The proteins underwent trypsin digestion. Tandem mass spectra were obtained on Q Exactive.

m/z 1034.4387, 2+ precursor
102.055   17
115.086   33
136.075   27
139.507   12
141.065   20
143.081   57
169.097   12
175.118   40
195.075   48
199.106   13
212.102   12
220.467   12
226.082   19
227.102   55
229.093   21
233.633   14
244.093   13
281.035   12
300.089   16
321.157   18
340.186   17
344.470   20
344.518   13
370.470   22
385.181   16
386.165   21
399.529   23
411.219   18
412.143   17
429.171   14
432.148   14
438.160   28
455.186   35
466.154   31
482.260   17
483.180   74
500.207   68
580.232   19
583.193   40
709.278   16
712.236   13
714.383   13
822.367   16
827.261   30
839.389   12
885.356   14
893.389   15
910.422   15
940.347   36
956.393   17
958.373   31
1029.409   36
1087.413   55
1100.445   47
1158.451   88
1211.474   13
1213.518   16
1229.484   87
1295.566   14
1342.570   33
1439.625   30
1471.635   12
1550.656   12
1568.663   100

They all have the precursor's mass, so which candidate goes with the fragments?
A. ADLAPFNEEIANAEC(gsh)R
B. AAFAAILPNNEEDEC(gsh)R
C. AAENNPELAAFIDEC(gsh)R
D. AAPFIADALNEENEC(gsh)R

Option C. Number of matched b and y ions: 3 for A, 5 for B, 15 for C and 4 for D.

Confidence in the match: 90%
Peak identities: y1 = 175.118, y2 = 583.193, y3 = 712.236, y4 = 827.261, y5 = 940.347, y6 = 1087.413, y7 = 1158.451, y8 = 1229.484, y9 = 1342.570, y11 = 1568.663, b2 = 143.081, b4 = 386.165, b5 = 500.207, b8 = 839.389, b9 = 910.422, y8-18 = 1211.474, y11-18 = 1550.656, b5-17 = 483.180, b6-17 = 580.232, b7-17 = 709.278, b9-17 = 893.389, a2 = 115.086, internal PE-28 = 199.106, internal NP = 212.102, internal EN-18 = 226.082, internal PE = 227.102, internal NN = 229.093, internal EN = 244.093, internal PEL = 340.186, internal PELA = 411.219, internal AENN = 429.171, internal ENNP = 455.186, internal PELAA = 482.260, immonium E = 102.055